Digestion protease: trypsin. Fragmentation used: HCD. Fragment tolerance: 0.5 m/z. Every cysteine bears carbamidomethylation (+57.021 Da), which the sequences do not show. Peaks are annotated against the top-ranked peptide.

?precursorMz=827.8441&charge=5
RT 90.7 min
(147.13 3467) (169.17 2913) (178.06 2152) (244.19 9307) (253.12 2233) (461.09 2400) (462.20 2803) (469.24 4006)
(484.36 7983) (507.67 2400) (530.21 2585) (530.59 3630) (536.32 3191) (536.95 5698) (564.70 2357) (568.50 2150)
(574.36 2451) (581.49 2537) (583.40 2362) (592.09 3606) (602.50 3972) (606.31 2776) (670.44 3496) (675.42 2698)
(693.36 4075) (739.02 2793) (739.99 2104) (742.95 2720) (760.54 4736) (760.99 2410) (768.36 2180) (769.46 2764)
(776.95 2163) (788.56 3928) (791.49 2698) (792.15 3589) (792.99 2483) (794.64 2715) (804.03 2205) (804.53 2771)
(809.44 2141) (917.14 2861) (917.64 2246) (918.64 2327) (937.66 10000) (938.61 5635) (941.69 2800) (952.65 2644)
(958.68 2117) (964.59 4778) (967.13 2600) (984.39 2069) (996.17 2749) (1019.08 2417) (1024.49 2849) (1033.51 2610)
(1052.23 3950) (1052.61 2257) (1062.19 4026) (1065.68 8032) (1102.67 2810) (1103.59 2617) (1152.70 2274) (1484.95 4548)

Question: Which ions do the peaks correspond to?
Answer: y1 at 147.13; y4 at 462.20; y9^2 at 469.24; b4 at 484.36; b5 at 581.49; b10^2 at 592.09; y6 at 670.44; y14^2 at 742.95; b13^2 at 760.54; y7 at 769.46; b7 at 794.64; b14^2 at 804.03; b16^2 or b24^3 at 917.14; y25^3 at 918.64; y9 at 937.66; y9 13C at 938.61; b8 at 941.69; b26^3 at 984.39; b27^3 at 1033.51; y19^2 at 1052.23; y29^3 at 1065.68; y20^2 at 1102.67; y14 at 1484.95

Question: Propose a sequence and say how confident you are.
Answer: LRVDPVNFKLLSHSLLVTLACHHPSDFTPAVHASLDK
P(correct): 0.99

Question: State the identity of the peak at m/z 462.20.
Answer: At m/z 462.20: y4, corresponding to the last 4 residues (SLDK), charge 1+.